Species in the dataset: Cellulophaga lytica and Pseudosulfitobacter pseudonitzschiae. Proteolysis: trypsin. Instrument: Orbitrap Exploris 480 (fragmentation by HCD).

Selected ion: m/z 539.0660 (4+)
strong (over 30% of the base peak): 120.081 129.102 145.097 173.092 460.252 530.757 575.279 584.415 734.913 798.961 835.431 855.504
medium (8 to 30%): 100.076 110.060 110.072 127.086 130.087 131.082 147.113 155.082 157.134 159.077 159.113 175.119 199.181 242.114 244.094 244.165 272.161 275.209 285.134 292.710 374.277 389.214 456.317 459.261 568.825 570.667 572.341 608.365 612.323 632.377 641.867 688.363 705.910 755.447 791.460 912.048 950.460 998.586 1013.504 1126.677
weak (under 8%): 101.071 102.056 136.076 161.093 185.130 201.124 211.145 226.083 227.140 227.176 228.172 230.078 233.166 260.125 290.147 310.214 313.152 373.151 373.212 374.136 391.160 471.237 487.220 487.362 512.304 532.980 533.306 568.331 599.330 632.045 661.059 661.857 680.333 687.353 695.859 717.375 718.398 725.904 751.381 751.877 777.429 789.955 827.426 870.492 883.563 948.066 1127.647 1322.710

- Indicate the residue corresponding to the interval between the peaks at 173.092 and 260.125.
  Difference 87.033, in line with serine (S) (residue mass 87.032).

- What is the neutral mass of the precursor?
  The expression (m/z − 1.00728) × 4 evaluates to 2152.235 Da.

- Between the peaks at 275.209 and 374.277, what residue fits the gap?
  The match is valine (V): gap 99.068, residue mass 99.068.

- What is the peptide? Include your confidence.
  ATSALISVFHKDGLEPLVKK (confidence 0.99)

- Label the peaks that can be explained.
  - 147.113: y(1) +K
- 275.209: y(2) +K
- 374.277: y(3) +V
- 487.362: y(4) +L
- 584.415: y(5) +P
- 292.710: y(5)^2
- 883.563: y(8) +GLE
- 998.586: y(9) +D
- 1126.677: y(10) +K
- 632.377: y(11)^2 +H
- 705.910: y(12)^2 +F
- 755.447: y(13)^2 +V
- 798.961: y(14)^2 +S
- 532.980: y(14)^3
- 855.504: y(15)^2 +I
- 570.667: y(15)^3
- 912.048: y(16)^2 +L
- 608.365: y(16)^3
- 632.045: y(17)^3 +A
- 661.059: y(18)^3 +S
- 173.092: b(2) +AT
- 260.125: b(3) +S
- 129.102: y(1)-H2O
- 130.087: y(1)-NH3
- 789.955: y(14)-H2O^2
- 155.082: b(2)-H2O
- 242.114: b(3)-H2O
- 313.152: b(4)-H2O
- 145.097: a(2)
- 131.082: internal SA-CO
- 157.134: internal AL-CO
- 159.077: internal SA
- 185.130: internal AL
- 199.181: internal LI-CO
- 201.124: internal IS
- 211.145: internal PL
- 227.176: internal LI
- 228.172: internal VK
- 272.161: internal SAL
- 285.134: internal FH
- 310.214: internal PLV
- 373.212: internal TSAL
- 471.237: internal SVFH
- 102.056: E immonium
- 110.072: H immonium
- 120.081: F immonium
Likely interfering peptide: QDFLDAVDR/2 at m/z 539.76, with y(1) 175.119, b(2) 244.094, y(2) 290.147, y(3) 389.214, b(3) 391.160, y(4) 460.252, y(5) 575.279, y(6) 688.363, y(7) 835.431, y(8) 950.460